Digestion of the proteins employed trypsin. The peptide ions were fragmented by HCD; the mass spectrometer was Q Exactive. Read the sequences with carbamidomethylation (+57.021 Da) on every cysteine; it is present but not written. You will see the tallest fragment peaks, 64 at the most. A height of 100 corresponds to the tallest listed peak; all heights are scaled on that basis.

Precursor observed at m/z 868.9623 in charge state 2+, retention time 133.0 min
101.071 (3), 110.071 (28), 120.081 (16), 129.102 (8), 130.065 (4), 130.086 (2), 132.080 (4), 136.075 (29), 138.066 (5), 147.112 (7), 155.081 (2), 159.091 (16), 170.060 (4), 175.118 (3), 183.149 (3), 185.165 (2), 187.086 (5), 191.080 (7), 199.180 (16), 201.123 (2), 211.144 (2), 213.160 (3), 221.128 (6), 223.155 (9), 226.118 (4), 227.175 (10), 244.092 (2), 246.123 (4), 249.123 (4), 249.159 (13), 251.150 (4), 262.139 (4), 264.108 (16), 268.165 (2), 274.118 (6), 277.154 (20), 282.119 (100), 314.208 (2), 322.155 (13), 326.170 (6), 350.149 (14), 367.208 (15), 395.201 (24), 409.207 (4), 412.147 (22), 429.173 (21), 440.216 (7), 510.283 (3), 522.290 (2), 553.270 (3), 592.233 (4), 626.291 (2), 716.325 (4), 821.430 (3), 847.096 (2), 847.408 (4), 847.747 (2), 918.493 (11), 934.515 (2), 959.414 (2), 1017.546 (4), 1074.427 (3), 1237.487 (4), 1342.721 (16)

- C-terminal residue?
  Residue: lysine (K).

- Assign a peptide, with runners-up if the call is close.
  SGHIPLDVPGLEIFDK
P(correct): 99%

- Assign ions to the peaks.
  H immonium (110.071), F immonium (120.081), y1-H2O (129.102), y1-NH3 (130.086), y1 (147.112), int PG (155.081), int IP-CO (183.149), int IP (211.144), int HI-CO (223.155), int HI (251.150), y2 (262.139), b3-H2O (264.108), int PGL (268.165), b3 (282.119), int PLD (326.170), a4 (367.208), b4 (395.201), y3 (409.207), y4 (522.290), y7 (821.430), y8 (918.493), y12 (1342.721)

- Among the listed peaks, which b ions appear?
  b3 and b4.

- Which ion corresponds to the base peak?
  m/z: 282.119 | Ion: b3 | Description: the first 3 residues (SGH), charge 1+

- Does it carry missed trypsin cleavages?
  None.